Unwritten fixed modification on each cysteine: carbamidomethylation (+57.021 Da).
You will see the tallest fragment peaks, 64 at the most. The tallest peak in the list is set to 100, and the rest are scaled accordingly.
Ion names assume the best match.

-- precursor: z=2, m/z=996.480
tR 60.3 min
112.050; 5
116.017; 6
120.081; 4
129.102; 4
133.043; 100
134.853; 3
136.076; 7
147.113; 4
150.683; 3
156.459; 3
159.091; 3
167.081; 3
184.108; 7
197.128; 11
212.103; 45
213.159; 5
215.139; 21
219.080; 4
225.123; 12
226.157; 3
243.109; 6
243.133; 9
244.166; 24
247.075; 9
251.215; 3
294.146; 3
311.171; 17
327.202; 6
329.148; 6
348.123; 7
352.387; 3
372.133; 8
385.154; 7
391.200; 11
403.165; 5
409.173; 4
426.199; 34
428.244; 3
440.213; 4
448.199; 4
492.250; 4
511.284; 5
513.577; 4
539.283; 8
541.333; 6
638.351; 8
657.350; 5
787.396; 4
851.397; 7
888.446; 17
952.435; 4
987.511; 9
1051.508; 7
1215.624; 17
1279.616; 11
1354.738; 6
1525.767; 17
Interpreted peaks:
C(cam) immonium: 133.04
int. PNVD: 426.20
y2: 244.17
a2: 215.14
int. PNV: 311.17
y11-CH4SO: 1215.62
y8-CH4SO: 888.45
b2-H2O: 225.12
y3: 391.20
y11: 1279.62
b2: 243.13
y9-CH4SO: 987.51
int. CPN: 372.13
int. PNVDLV: 638.35
int. PNVDL: 539.28
y9: 1051.51
int. TMD: 348.12
y7: 851.40
b3-H2O: 385.15
y5-CH4SO: 541.33
y3-CH4SO: 327.20
b3: 403.17
y4: 492.25
y8: 952.44
y1: 147.11
y7-CH4SO: 787.40
y1-H2O: 129.10
Leading candidate: ELCPNVDLVTMDITM[+15.9949]PK (near certain, 99%)
Modifications: oxidation on M15 | Molecular formula: C84H142N20O29S3 | Share of listed intensity explained: 66% | Bond coverage: 10 of 16 | Neutral mass: 1990.945 Da

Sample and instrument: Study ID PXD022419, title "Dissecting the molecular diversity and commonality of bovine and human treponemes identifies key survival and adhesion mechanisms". Sample conditions: organism: Treponema pedis; material: cell pellet. Cleaved with trypsin. Instrument for these spectra: Q Exactive.